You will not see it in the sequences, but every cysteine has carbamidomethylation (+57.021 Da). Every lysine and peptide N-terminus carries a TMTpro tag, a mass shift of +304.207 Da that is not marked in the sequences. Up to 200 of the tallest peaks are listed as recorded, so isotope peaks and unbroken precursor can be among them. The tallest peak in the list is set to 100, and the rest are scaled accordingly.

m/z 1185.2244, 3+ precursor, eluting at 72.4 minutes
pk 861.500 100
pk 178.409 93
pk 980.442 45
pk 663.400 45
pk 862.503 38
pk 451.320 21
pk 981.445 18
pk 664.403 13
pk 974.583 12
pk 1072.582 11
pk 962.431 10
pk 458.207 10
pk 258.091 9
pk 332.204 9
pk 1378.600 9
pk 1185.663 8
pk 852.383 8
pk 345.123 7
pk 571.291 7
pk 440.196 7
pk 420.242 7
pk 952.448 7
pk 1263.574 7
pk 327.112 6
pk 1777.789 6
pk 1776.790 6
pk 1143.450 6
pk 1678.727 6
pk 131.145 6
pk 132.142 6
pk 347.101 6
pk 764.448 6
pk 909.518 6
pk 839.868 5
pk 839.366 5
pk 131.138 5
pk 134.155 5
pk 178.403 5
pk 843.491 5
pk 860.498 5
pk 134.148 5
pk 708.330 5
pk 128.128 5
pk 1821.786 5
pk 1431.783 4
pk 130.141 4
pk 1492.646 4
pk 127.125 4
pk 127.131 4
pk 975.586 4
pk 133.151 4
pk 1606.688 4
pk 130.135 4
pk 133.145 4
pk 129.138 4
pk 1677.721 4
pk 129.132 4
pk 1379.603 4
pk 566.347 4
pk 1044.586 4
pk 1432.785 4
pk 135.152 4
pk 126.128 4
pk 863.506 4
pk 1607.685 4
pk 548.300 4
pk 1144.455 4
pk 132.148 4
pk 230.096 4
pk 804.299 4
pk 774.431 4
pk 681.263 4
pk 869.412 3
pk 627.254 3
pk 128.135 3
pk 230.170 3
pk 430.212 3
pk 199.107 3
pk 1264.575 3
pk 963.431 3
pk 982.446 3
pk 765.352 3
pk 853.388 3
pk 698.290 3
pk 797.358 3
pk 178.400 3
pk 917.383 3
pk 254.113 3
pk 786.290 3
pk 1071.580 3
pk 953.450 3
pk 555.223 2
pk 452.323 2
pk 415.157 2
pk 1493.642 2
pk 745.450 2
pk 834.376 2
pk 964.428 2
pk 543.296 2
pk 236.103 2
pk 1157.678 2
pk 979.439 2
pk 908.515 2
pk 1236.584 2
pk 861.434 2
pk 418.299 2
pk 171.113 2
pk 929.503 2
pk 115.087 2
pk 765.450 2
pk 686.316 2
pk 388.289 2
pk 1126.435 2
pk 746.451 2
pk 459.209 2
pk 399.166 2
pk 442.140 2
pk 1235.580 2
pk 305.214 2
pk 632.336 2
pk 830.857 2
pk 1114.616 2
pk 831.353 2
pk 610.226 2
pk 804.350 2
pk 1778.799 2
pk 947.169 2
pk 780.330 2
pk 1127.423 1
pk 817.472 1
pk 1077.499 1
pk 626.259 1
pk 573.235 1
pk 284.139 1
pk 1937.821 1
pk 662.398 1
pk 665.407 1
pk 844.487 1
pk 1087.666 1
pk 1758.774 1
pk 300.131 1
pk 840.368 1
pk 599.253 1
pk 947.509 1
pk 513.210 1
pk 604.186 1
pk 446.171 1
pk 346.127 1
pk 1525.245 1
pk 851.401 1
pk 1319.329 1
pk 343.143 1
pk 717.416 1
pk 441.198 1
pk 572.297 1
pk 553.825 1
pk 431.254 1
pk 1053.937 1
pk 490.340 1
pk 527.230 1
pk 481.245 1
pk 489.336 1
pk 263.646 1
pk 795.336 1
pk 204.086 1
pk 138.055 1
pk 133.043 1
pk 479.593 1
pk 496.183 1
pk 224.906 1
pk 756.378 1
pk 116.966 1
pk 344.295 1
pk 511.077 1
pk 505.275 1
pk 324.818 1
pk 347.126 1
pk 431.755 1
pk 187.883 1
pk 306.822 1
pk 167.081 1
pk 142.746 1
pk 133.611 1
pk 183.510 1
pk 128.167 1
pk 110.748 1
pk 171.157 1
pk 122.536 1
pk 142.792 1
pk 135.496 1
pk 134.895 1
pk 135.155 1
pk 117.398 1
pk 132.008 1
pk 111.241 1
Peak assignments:
  451.32 y1 +K
  566.35 y2 +D
  663.40 y3 +P
  332.20 y3^2+
  764.45 y4 +T
  861.50 y5 +P
  431.25 y5^2+
  974.58 y6 +I
  1087.67 y7 +L
  1431.78 y10 +PCS
  420.24 b1 +D
  548.30 b2 +Q
  708.33 b3 +C
  765.35 b4 +G
  852.38 b5 +S
  980.44 b6 +Q
  1077.50 b7 +P
  1263.57 b8 +W
  1378.60 b9 +D
  1492.65 b10 +N
  1606.69 b11 +N
  1677.72 b12 +A
  1776.79 b13 +V
  843.49 y5-18
  1157.68 y8-17
  834.38 b5-18
  962.43 b6-18
  1758.77 b13-18
  952.45 a6
  1235.58 a8
  171.11 int(AV)
  199.11 int(PT)
  230.10 int(PC-28)
  258.09 int(PC)
  284.14 int(PW)
  300.13 int(NNA)
  327.11 int(PCS-18)
  345.12 int(PCS)
  347.10 int(CAD)
  399.17 int(PWD)
  415.16 int(DNNA)
  446.17 int(VCAD)
  458.21 int(PCSL)
  513.21 int(PWDN)
  571.29 int(PCSLI)
  627.25 int(PWDNN)
  698.29 int(PWDNNA)
  133.04 Imm-C(cam)
  305.21 cleaved tag
  126.13 tag reporter
  127.13 tag reporter
  127.13 tag reporter
  128.13 tag reporter
  128.14 tag reporter
  129.13 tag reporter
  129.14 tag reporter
  130.14 tag reporter
  130.14 tag reporter
  131.14 tag reporter
  131.15 tag reporter
  132.14 tag reporter
  132.15 tag reporter
  133.15 tag reporter
  133.15 tag reporter
  134.15 tag reporter
  134.16 tag reporter
  135.15 tag reporter
  135.16 tag reporter
  346.13 int(PCS) isotope
  431.76 y5^2+ isotope
  452.32 y1 isotope
  459.21 int(PCSL) isotope
  572.30 int(PCSLI) isotope
  664.40 y3 isotope
  665.41 y3 2nd isotope
  765.45 y4 isotope
  844.49 y5-18 isotope
  853.39 b5 isotope
  862.50 y5 isotope
  863.51 y5 2nd isotope
  953.45 a6 isotope
  963.43 b6-18 isotope
  964.43 b6-18 2nd isotope
  975.59 y6 isotope
  981.45 b6 isotope
  982.45 b6 2nd isotope
  1236.58 a8 isotope
  1264.58 b8 isotope
  1379.60 b9 isotope
  1432.79 y10 isotope
  1493.64 b10 isotope
  1607.69 b11 isotope
  1678.73 b12 isotope
  1777.79 b13 isotope
  1778.80 b13 2nd isotope
Matches: {"DQCGSQPWDNNAVCADPCSLIPTPDK": "very strong, 99%"}
Mods: only the fixed ones
Explained intensity: 68%
Cleavages seen: 21 of 25
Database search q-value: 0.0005
Taxon: Homo sapiens
Neutral mass: 3552.651 Da
Order not shown by the fragments: C14-D16, P17-S19

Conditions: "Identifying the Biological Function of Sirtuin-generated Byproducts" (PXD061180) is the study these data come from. The sample is from Homo sapiens. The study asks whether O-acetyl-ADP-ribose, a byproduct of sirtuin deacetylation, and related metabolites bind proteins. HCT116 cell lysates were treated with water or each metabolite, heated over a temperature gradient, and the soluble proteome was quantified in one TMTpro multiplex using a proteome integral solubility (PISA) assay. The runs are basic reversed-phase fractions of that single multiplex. Conditions of this sample: strain: HCT116; material: cell lysate; extract: soluble fraction after 48-58 °C heat gradient; multiplexed treatments: water control, O-acetyl-ADP-ribose, ADP-ribose, nicotinamide, NAD, AMP (1 mM each). Proteins were digested with trypsin. Run on Orbitrap Fusion Lumos, fragmented with HCD.